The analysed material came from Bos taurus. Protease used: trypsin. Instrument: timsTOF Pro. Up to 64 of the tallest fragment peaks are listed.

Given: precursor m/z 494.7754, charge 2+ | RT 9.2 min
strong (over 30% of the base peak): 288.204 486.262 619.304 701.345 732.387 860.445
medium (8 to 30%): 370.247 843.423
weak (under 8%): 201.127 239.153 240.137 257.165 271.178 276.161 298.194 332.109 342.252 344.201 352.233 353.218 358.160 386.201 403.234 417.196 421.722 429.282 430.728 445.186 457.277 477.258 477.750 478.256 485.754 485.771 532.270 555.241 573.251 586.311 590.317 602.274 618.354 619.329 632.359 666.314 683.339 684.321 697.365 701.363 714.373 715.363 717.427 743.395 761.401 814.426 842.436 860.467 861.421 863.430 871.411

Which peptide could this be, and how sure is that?
- KQISEDLR, 99%

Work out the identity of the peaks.
y2 288.204; y3 403.234; y4 532.270; y5 619.304; y6 732.387; y7 860.445; y7^2 430.728; b2 257.165; b3 370.247; b4 457.277; b5 586.311; b6 701.345; b7 814.426; y2-17 271.178; y3-17 386.201; y5-17 602.274; y6-18 714.373; y6-17 715.363; y7-18 842.436; y7-17 843.423; y7-18^2 421.722; b2-18 239.153; b2-17 240.137; b3-18 352.233; b3-17 353.218; b6-18 683.339; b6-17 684.321; a3 342.252; a4 429.282; p-18^2 485.771; p-17^2 486.262; internal SED 332.109; internal EDL 358.160

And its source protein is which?
Fibrinogen alpha chain (FGA, P02672), residues 131 to 138.